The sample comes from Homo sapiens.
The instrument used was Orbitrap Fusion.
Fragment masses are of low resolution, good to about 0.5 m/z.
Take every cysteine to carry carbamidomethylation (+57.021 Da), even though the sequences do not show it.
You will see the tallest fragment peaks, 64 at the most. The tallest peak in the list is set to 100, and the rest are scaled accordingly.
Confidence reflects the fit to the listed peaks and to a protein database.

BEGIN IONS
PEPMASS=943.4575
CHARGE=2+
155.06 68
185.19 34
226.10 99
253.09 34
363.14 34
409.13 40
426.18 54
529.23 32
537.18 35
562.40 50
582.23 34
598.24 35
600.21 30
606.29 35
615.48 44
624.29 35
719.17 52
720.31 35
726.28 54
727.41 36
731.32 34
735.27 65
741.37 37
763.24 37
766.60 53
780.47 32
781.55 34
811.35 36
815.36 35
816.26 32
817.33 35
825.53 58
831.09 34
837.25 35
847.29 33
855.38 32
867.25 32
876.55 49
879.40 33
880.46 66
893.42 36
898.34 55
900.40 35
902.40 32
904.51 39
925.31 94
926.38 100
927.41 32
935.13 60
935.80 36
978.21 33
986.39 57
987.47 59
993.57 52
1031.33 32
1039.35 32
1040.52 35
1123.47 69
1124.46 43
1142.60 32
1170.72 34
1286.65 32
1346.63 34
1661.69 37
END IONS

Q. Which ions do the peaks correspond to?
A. 155.06 [y1]; 226.10 [y2]; 426.18 [y4]; 529.23 [b4]; 562.40 [y10 2+]; 582.23 [b5-H2O]; 600.21 [b5]; 726.28 [y7]; 763.24 [b6]; 855.38 [y8]; 900.40 [b7]; 986.39 [y9]; 1031.33 [b8]; 1123.47 [y10]; 1124.46 [y10 13C]; 1286.65 [y11]; 1346.63 [b11]

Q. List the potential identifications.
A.
- K[Label:13C(6)15N(2)]TYQAYHMESVNAEAK[Label:13C(6)15N(2)] - secure, 99%

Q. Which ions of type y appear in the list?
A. y1, y2, y4, y7, y8, y9, y10 and y11.

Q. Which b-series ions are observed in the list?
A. b4, b5, b6, b7, b8 and b11.

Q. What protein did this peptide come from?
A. Rho GTPase-activating protein 4 (ARHGAP4, P98171), residues 169 to 184.